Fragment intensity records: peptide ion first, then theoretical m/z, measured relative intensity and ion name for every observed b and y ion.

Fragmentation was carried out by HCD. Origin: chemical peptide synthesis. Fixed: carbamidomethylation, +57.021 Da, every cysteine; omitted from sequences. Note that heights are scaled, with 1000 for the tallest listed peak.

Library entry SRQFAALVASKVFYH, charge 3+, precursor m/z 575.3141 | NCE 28
(156.08,761) y1
(295.66,69) b5++
(319.14,153) y2
(331.17,160) b6++
(347.19,46) y5++
(387.72,328) b7++
(390.71,148) y6++
(426.22,303) y7++
(437.25,288) b8++
(466.21,190) y3
(472.77,46) b9++
(475.76,289) y8++
(519.27,65) b4
(532.30,108) y9++
(565.28,299) y4
(580.33,28) b11++
(590.30,153) b5
(629.87,112) b12++
(661.34,841) b6
(693.37,147) y5
(703.40,112) b13++
(740.90,32) y13++
(774.43,1000) b7
(780.40,473) y6
(784.93,152) b14++
(851.44,684) y7
(873.49,428) b8
(944.53,234) b9
(950.51,254) y8
(1031.56,132) b10
(1063.59,29) y9

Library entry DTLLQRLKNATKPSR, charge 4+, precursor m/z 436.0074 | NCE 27
(175.12,31) y1
(180.11,49) y3++
(217.08,110) b2
(262.15,12) y2
(294.68,9) y5++
(330.20,22) y6++
(359.20,207) y3
(361.55,19) b9+++
(387.22,43) y7++
(390.91,24) y10+++
(420.75,13) b7++
(433.59,163) y11+++
(471.29,613) y12+++
(487.30,28) y4
(507.81,7) y9++
(508.98,1000) y13+++
(541.82,404) b9++
(542.67,103) y14+++
(588.35,21) y5
(649.89,29) y11++
(691.91,17) b12++
(706.43,25) y12++
(773.43,14) y7

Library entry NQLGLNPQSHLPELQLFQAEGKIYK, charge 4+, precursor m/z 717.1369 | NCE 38
(147.11,282) y1
(243.11,1000) b2
(310.18,340) y2
(356.19,289) b3
(413.21,92) b4
(423.26,140) y3
(526.30,54) b5
(542.30,49) y9++
(545.28,78) b10++
(551.36,66) y4
(608.38,308) y5
(650.34,78) b12++
(710.38,41) y18+++
(714.87,41) b13++
(719.41,79) y12++
(737.42,231) y6
(771.41,36) b14++
(808.46,450) y7
(832.46,67) y14++
(936.51,206) y8
(1029.54,39) b18++
(1083.58,294) y9
(1170.62,39) y20++
(1196.67,178) y10
(1202.63,34) b11
(1299.68,45) b12
(1663.91,82) y14

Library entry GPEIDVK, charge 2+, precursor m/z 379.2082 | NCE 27
(147.11,428) y1
(155.08,434) b2
(246.18,1000) y2
(284.12,190) b3
(350.70,376) y6++
(361.21,165) y3
(397.21,11) b4
(474.29,279) y4
(512.24,58) b5
(603.33,714) y5
(700.39,38) y6

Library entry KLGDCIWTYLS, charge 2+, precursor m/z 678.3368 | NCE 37
(106.05,165) y1
(219.13,787) y2
(242.19,75) b2
(287.64,22) b5++
(299.21,42) b3
(382.20,22) y3
(414.23,281) b4
(437.22,95) b7++
(483.24,38) y4
(487.74,95) b8++
(574.27,370) b5
(687.35,1000) b6
(782.41,34) y6
(873.43,441) b7
(974.48,876) b8
(1137.54,425) b9

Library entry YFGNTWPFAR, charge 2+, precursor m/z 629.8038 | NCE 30
(175.12,55) y1
(246.16,29) y2
(311.14,192) b2
(338.68,3) y5++
(368.16,56) b3
(393.22,29) y3
(446.23,4) y7++
(482.20,25) b4
(490.28,616) y4
(548.27,9) y9++
(583.25,23) b5
(676.36,300) y5
(769.33,4) b6
(777.40,206) y6
(891.45,123) y7
(948.47,1000) y8
(1095.54,125) y9

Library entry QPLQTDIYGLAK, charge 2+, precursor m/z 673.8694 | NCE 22
(147.11,207) y1
(218.15,606) y2
(226.12,35) b2
(331.23,78) y3
(339.20,349) b3
(388.26,417) y4
(467.26,27) b4
(504.77,281) y9++
(551.32,549) y5
(561.31,449) y10++
(568.31,13) b5
(609.84,141) y11++
(683.34,17) b6
(779.43,673) y7
(880.48,1000) y8
(1008.54,172) y9
(1016.50,16) b9
(1121.62,127) y10
(1129.59,9) b10
(1200.63,17) b11
(1218.67,11) y11

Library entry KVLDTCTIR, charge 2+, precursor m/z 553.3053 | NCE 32
(175.12,92) y1
(228.17,98) b2
(288.20,15) y2
(325.67,3) y5++
(341.25,38) b3
(389.25,18) y3
(439.72,5) y7++
(456.28,39) b4
(489.26,6) y8++
(549.28,47) y4
(557.33,5) b5
(650.33,376) y5
(717.36,3) b6
(765.36,329) y6
(818.41,11) b7
(878.44,1000) y7
(931.49,9) b8
(977.51,399) y8

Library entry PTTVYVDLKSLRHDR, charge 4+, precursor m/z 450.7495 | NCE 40
(175.12,1000) y1
(199.11,149) b2
(290.15,86) y2
(292.16,12) y4++
(300.16,206) b3
(342.21,28) y8+++
(348.70,53) y5++
(392.21,411) y6++
(399.22,199) b4
(427.20,201) y3
(456.26,501) y7++
(504.28,178) b13+++
(512.80,770) y8++
(552.80,23) b10++
(570.32,545) y9++
(619.85,353) y10++
(696.39,16) y5
(701.38,430) y11++
(750.92,127) y12++
(783.42,31) y6
(801.44,11) y13++
(1139.63,13) y9

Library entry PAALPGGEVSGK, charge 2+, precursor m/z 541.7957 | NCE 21
(147.11,38) y1
(169.10,177) b2
(240.13,282) b3
(291.17,18) y3
(353.22,642) b4
(365.69,65) y8++
(633.32,48) y7
(693.36,42) b8
(730.37,1000) y8
(843.46,68) y9
(914.49,164) y10
(985.53,53) y11

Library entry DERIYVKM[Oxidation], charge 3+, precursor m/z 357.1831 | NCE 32
(166.05,622) y1
(201.09,105) b3++
(245.08,73) b2
(294.15,960) y2
(393.22,496) y3
(401.18,1000) b3
(413.24,42) y6++
(514.26,206) b4
(556.28,149) y4
(677.33,66) b5